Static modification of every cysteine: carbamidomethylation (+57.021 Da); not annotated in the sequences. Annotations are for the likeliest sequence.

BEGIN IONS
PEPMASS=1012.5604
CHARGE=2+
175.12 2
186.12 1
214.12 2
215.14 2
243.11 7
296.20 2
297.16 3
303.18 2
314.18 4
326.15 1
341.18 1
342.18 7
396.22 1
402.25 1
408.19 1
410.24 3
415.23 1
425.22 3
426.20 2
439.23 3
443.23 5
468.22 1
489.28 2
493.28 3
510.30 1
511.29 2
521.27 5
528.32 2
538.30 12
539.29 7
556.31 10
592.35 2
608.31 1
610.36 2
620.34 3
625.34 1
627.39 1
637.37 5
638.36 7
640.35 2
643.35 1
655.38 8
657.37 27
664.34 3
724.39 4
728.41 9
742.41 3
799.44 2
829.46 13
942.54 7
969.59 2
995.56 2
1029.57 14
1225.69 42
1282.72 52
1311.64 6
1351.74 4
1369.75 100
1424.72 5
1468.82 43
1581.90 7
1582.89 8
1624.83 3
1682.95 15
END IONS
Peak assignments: 175.12 [y1], 303.18 [y2], 402.25 [y3], 489.28 [y4], 657.37 [y6], 728.41 [y7], 829.46 [y8], 942.54 [y9], 1029.57 [y10], 1225.69 [y12], 1282.72 [y13], 1369.75 [y14], 1468.82 [y15], 1581.90 [y16], 1682.95 [y17], 243.11 [b3], 342.18 [b4], 443.23 [b5], 556.31 [b6], 655.38 [b7], 742.41 [b8], 799.44 [b9], 995.56 [b11], 640.35 [y6-17], 1351.74 [y14-18], 425.22 [b5-18], 426.20 [b5-17], 538.30 [b6-18], 637.37 [b7-18], 638.36 [b7-17], 314.18 [a4], 415.23 [a5], 528.32 [a6], 627.39 [a7], 186.12 [NV-28 internal], 214.12 [NV internal], 215.14 [TL internal], 341.18 [VSGP internal], 1582.89 [y16 M+1]
Best match: GANVTLVSGPVSLTAPASVQR
Reliability: confident, 99%
Mods: none; Precursor error: +0.0 ppm; Share of listed intensity explained: 87%; Bonds covered: 16 of 20; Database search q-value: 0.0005; Source protein: Coenzyme A biosynthesis bifunctional protein CoaBC (coaBC, A0A7H8ULM1); Precursor neutral mass: 2023.106 Da

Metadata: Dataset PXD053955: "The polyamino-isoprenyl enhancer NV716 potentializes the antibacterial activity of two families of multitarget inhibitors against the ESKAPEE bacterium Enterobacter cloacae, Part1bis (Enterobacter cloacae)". This sample is of Enterobacter cloacae origin. The sample was digested using trypsin. For these measurements the instrument was Q Exactive Plus. Charge deconvolution was applied to those fragments whose charge was readable.